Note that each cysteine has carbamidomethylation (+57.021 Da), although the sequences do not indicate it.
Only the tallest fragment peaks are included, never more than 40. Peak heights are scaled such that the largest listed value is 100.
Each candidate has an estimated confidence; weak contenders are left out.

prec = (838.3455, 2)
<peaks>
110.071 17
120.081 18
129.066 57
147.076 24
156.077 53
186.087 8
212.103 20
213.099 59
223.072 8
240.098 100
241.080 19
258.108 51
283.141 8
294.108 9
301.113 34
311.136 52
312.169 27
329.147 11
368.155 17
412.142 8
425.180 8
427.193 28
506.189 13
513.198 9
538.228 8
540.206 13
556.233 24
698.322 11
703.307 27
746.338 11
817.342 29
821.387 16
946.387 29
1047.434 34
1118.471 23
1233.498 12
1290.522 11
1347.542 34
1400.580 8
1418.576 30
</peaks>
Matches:
  EQAGGDATENFEDVGH - 99%
Chemical formula: C68H98N20O30; Calculated mass: 1674.6758 Da; Precursor mass error: +0.4 ppm; Matched intensity: 87%; Bond coverage: 14 of 15; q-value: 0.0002; Protein match: Cytochrome b5 (CYB5A, P00167); Protein's organism: Homo sapiens; Precursor neutral mass: 1674.676 Da; Order not shown by the fragments: E1-Q2
Ions assigned: {"110.071": "imm H", "120.081": "imm F", "129.066": "AG internal", "156.077": "y1", "186.087": "AGG internal", "213.099": "y2", "240.098": "b2-H2O", "241.080": "b2-NH3", "258.108": "b2", "301.113": "AGGD internal", "311.136": "b3-H2O", "312.169": "y3", "329.147": "b3", "368.155": "b4-H2O", "425.180": "b5-H2O", "427.193": "y4", "506.189": "NFED internal", "538.228": "y5-H2O", "540.206": "b6-H2O", "556.233": "y5", "703.307": "y6", "817.342": "y7", "946.387": "y8", "1047.434": "y9", "1118.471": "y10", "1233.498": "y11", "1290.522": "y12", "1347.542": "y13", "1400.580": "y14-H2O", "1418.576": "y14"}

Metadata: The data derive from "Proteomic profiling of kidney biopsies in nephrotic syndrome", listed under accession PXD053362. Species sampled: Homo sapiens. Conditions of this sample: material: laser-microdissected kidney biopsy tissue (FFPE); clinical group: idiopathic nephrotic syndrome. Protein digestion was performed with trypsin. Note that the data were acquired on Orbitrap Exploris 480 with HCD fragmentation.